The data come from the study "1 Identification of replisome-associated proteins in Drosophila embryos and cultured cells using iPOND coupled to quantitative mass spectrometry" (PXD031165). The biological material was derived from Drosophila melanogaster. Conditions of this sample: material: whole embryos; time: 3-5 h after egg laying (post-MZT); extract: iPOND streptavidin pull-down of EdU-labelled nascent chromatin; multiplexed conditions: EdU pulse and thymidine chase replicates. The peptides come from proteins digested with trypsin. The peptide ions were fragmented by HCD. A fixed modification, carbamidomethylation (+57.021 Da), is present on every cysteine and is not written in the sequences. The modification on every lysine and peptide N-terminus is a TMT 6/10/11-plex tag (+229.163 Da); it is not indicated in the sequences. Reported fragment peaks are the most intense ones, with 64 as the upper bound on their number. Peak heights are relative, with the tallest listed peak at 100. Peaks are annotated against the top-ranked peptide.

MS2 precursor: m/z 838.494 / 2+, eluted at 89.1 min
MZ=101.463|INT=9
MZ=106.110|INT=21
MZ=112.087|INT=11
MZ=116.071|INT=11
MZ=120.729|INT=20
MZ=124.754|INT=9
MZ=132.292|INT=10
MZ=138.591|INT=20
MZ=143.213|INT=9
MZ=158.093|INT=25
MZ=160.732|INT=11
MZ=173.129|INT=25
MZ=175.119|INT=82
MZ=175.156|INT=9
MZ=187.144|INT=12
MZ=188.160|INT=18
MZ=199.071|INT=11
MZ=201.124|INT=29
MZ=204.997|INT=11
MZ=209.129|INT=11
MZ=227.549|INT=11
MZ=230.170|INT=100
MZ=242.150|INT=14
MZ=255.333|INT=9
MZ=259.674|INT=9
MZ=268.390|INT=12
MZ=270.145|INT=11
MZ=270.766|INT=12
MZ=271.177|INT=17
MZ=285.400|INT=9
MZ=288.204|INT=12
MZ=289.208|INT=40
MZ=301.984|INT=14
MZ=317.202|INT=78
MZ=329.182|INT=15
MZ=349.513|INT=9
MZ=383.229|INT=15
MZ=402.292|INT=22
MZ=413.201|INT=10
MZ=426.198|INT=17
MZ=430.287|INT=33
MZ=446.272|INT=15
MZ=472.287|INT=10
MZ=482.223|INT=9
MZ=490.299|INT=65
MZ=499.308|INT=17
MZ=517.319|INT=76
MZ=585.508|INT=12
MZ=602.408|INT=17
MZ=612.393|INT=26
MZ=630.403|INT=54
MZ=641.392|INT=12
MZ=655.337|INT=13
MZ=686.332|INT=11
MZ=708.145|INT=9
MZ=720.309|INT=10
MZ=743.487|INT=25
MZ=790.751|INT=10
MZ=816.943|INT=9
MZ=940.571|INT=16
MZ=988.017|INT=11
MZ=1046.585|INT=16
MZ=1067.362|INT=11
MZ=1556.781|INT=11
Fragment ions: 175.12 = y1, 288.20 = y2, 490.30 = y4, 1046.59 = y9, 317.20 = b1, 430.29 = b2, 517.32 = b3, 630.40 = b4, 743.49 = b5, 158.09 = y1-NH3, 271.18 = y2-NH3, 472.29 = y4-H2O, 499.31 = b3-H2O, 612.39 = b4-H2O, 940.57 = b7-H2O, 289.21 = a1, 402.29 = a2, 602.41 = a4, 173.13 = internal IS-CO, 201.12 = internal IS, 242.15 = internal LQ, 329.18 = internal LQS, 112.09 = imm. R-NH3, 230.17 = intact tag
Suggested sequence: SISILQSLDTTLR
Assignment confidence: high
PTMs: only the fixed ones; Share of listed intensity explained: 63%; Bond coverage: 8 of 12; Source protein: Eukaryotic initiation factor 4A-III (CG7483, Q9VHS8); Observed mass: 1674.973 Da; Termini: one end was not made by the enzyme; Order taken from the database: Q6-D9